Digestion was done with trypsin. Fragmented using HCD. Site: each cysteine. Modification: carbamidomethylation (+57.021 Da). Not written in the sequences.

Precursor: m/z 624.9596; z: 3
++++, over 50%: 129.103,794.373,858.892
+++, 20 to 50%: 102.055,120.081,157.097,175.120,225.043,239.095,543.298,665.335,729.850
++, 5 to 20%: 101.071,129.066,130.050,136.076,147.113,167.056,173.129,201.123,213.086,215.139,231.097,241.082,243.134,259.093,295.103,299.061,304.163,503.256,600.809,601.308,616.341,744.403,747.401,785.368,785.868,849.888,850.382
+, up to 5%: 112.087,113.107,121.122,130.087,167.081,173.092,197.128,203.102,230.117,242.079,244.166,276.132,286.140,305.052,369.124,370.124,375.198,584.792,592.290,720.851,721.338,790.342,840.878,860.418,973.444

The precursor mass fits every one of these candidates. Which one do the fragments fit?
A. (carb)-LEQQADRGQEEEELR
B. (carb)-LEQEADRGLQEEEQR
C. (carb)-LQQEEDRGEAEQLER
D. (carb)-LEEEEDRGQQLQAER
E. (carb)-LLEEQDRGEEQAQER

D, which is (carb)-LEEEEDRGQQLQAER. Matched b and y ions stand at 6 for A, 9 for B, 6 for C, 16 for D and 8 for E.

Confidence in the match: almost certain
Labelled peaks: 129.10 a1; 794.37 y13^2+; 858.89 y14^2+; 729.85 y12^2+; 157.10 b1; 175.12 y1; 102.06 immonium E; 665.34 y11^2+; 543.30 y9^2+; 503.26 y4; 241.08 internal-EE-H2O; 785.87 y13-NH3^2+; 785.37 b13^2+; 601.31 y10^2+ 13C; 259.09 internal-EE; 231.10 internal-EE-CO; 850.38 y14-NH3^2+; 101.07 immonium Q; 616.34 y5; 600.81 y10^2+; 304.16 y2; 849.89 b14^2+; 744.40 y6; 721.34 y12-NH3^2+; 286.14 b2; 375.20 y3; 720.85 y12-H2O^2+; 840.88 b14-H2O^2+; 112.09 immonium R-NH3; 592.29 y10-NH3^2+